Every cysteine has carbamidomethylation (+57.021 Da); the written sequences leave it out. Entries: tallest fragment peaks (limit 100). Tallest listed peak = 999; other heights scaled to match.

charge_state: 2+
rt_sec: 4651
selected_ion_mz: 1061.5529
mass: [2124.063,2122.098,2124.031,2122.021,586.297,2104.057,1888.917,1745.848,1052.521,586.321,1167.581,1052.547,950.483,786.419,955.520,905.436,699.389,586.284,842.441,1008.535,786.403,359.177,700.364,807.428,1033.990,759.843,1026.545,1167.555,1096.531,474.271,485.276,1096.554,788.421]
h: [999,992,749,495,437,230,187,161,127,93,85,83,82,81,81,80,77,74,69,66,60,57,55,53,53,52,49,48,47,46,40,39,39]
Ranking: {"ALATQTAANLAFYSLPENAR": 0.90}
Calculated monoisotopic mass: 2121.0855 Da; Precursor mass error: +2.7 ppm; Matched intensity: 40%; Observed mass: 2121.091 Da
Assignments: y_5 = 586.297, y_6 +L = 699.389, y_7 +S = 786.403, y_9 +FY = 1096.554, y_10 +A = 1167.581, b_5 = 485.276, b_6 +T = 586.321, b_9 +AAN = 842.441, b_10 +L = 955.520, b_11 +A = 1026.545, b_11-18 = 1008.535, b_17-17 = 1745.848, parent-18^2+ = 1052.547, parent = 2122.098

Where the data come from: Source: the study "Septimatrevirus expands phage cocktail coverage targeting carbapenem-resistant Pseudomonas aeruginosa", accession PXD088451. For digestion, trypsin was used. Instrument: timsTOF HT.